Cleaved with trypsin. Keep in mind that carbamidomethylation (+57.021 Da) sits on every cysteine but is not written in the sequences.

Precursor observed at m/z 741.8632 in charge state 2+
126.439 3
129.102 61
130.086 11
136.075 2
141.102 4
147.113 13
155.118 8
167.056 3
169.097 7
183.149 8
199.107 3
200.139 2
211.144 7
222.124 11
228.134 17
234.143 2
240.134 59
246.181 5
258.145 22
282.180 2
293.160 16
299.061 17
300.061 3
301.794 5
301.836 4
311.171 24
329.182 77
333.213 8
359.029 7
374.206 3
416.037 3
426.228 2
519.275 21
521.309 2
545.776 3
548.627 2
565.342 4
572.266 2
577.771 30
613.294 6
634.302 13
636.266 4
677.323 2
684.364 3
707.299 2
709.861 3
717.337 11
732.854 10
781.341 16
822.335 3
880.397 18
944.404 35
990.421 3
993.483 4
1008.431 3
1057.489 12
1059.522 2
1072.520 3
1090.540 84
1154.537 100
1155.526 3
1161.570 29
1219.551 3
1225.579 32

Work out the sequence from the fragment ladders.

The precursor is at m/z 741.8632, its charge is 2+, and its neutral mass is 1481.712 Da.

y-ion series, C-terminus onward, starting at 19.018 (water plus a proton):
y1 147.113: +128.095 = K
y2 246.181: +99.068 = V
y3 333.213: +87.032 = S
y(n) 519.275: +186.062 = a mass that would fit W, or A + D, or E + G
y(n) 634.302: +115.027 = D
y(n) 781.341: +147.039 = M(+15.99)
y(n) 944.404: +163.063 = Y
y(n) 1057.489: +113.085 = L/I
y(n) 1154.537: +97.048 = P
y(n) 1225.579: +71.042 = A
The gap from the last y ion to the whole peptide (MH+) is 257.14, which corresponds to a mass that would fit E + K, or R + T

In the b series, reading runs from the N-terminus and begins at a proton (1.007):
b2 258.145: +257.138 = a mass that would fit E + K, or R + T
b3 329.182: +71.037 = A
b4 426.228: +97.046 = P

These singly charged ions give only part of the sequence: (257.138 Da)APLYM(ox)D(186.062 Da)SVK. L = Leu or Ile.

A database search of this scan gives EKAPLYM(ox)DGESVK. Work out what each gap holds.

The gap of 257.138 is EK, calculated 257.138.
The gap of 186.062 is GE, calculated 186.064.
The peptide's calculated mass is 1481.707 Da.

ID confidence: 99%
Annotation: {"y10": 1154.537, "y10-CH4SO": 1090.540, "b3": 329.182, "y1-H2O": 129.102, "b2-H2O": 240.134, "y8": 944.404, "y11": 1225.579, "y10++": 577.771, "y11-CH4SO": 1161.570, "b3-H2O": 311.171, "b2": 258.145, "y5": 519.275, "y7": 781.341, "y1": 147.113, "y6": 634.302, "y9": 1057.489, "y7-CH4SO": 717.337, "y1-NH3": 130.086, "parent-H2O++": 732.854, "internal PL-CO": 183.149, "y3": 333.213, "internal PL": 211.144, "internal AP": 169.097, "y11++": 613.294, "y2": 246.181, "internal PLYM(ox)D": 636.266, "internal AP-CO": 141.102, "y9-CH4SO": 993.483, "internal PLY": 374.206, "b6-H2O": 684.364, "parent-CH4SO++": 709.861, "y10-CH4SO++": 545.776, "internal APL": 282.180, "internal KA": 200.139, "b5-H2O": 521.309, "b4": 426.228, "immonium Y": 136.075}